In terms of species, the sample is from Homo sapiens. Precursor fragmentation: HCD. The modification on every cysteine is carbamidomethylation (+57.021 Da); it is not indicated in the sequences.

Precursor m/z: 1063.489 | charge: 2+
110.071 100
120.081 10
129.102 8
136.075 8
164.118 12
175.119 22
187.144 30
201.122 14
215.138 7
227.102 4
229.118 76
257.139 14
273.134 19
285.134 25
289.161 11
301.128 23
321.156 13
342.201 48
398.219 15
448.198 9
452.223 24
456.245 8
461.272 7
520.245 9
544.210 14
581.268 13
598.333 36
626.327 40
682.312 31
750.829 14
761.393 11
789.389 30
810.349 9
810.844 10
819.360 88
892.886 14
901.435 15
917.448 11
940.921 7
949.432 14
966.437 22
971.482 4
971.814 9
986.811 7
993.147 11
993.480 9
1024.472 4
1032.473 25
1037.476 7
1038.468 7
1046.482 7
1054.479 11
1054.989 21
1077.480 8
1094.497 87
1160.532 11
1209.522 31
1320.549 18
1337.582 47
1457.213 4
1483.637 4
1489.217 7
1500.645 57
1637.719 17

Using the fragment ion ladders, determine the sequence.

For the precursor at m/z 1063.489 in charge state 2+, the neutral mass is 2124.963 Da.

Reading from the C-terminal end, the y series starts at water plus a proton (19.018):
y1 175.119: +156.101 = R
y2 289.161: +114.042 = N
y3 452.223: +163.062 = Y
y4 581.268: +129.045 = E
y5 682.312: +101.044 = T
y7 966.437: +284.125 = maybe F + H; order not shown
y8 1037.476: +71.039 = A
y9 1094.497: +57.021 = G
y10 1209.522: +115.025 = D
y11 1337.582: +128.060 = Q
y12 1500.645: +163.063 = Y
Remaining mass between the last y ion and MH+: 625.33 = unidentified residues

b ladder as read from the N-terminus, with a proton (1.007) as the base:
b2 229.118: +228.111 = maybe D + L/I, or E + V, or M + P; order not shown
b3 342.201: +113.083 = L/I
b5 626.327: +284.126 = maybe F + H; order not shown
b6 789.389: +163.062 = Y
b7 917.448: +128.059 = Q
b8 1032.473: +115.025 = D
b? 1160.532: +128.059 = maybe Q, or A + G; order not shown

What the steps support is [228.111 Da]L[284.126 Da]YQDGA[284.125 Da]TEYNR; they leave the rest open. Read L as L or I.

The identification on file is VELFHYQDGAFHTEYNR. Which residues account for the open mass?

Gap 228.111 -> VE (228.111)
Gap 284.126 -> FH (284.127)
Gap 284.125 -> FH (284.127)
Its calculated mass is 2124.965 Da, and the precursor gives 2124.963.

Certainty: 99%
Ions assigned: H immonium (110.071), y9 (1094.497), b2 (229.118), y12 (1500.645), b3 (342.201), y11 (1337.582), b5 (626.327), a5 (598.333), y10 (1209.522), y5 (682.312), b6 (789.389), internal FH (285.134), b8 (1032.473), y3 (452.223), internal HY (301.128), y1 (175.119), y7 (966.437), parent-18^2 iso1 (1054.989), internal HY-28 (273.134), y11-17 (1320.549), internal LFH (398.219), a2 (201.122), y14^2 (892.886), y15^2 (949.432), internal FH-28 (257.139), internal HYQD (544.210), y12^2 (750.829), y4 (581.268), y2 (289.161), b10 (1160.532), a6 (761.393), b7 (917.448), parent-18^2 (1054.479), y13-17^2 (810.844), F immonium (120.081), internal FHY (448.198), y13-18^2 (810.349), Y immonium (136.075), y9-17 (1077.480), y15-17^2 (940.921), y8 (1037.476)